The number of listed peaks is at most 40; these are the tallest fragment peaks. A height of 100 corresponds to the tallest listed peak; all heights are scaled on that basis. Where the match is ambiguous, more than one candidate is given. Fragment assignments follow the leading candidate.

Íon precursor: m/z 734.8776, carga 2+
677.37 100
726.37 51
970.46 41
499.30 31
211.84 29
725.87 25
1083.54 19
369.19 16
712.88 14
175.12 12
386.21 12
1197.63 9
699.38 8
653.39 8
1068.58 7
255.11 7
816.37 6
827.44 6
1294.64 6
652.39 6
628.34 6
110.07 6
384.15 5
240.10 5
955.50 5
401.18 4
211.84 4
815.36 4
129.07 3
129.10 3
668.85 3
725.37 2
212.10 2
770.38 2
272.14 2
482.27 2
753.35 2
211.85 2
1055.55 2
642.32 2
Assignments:
y1 +R: 175.12
y3 +PN: 386.21
y4 +L: 499.30
y5 +E: 628.34
y6 +A: 699.38
y7 +Q: 827.44
y8 +Q: 955.50
y9 +L: 1068.58
y10 +E: 1197.63
y11(2+) +R: 677.37
b2 +DR: 272.14
b3 +E: 401.18
b5 +LQ: 642.32
b6 +Q: 770.38
b8 +AE: 970.46
b9 +L: 1083.54
b11 +PN: 1294.64
y3-NH3: 369.19
y4-NH3: 482.27
y11-NH3(2+): 668.85
b2-NH3: 255.11
b3-NH3: 384.15
b6-NH3: 753.35
a9: 1055.55
precursor-H2O(2+): 725.87
precursor-NH3(2+): 726.37
internal-PN: 212.10
Plausible peptides:
- DRELQQAELPNR | confident
Modified residues: none
Molecular formula: C60H101N21O22
Monoisotopic mass: 1467.7430 Da
Mass error: -1.6 ppm
Bonds covered: 10 of 11
Order taken from the database: P10-N11

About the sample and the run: Sample: Homo sapiens. The sample: strain: U2OS; material: cells; extract: SUMO-modified peptides enriched; method: Q Exactive HF, fractionated; fraction: fraction 1. Protease used: trypsin. Fragmentation technique: HCD.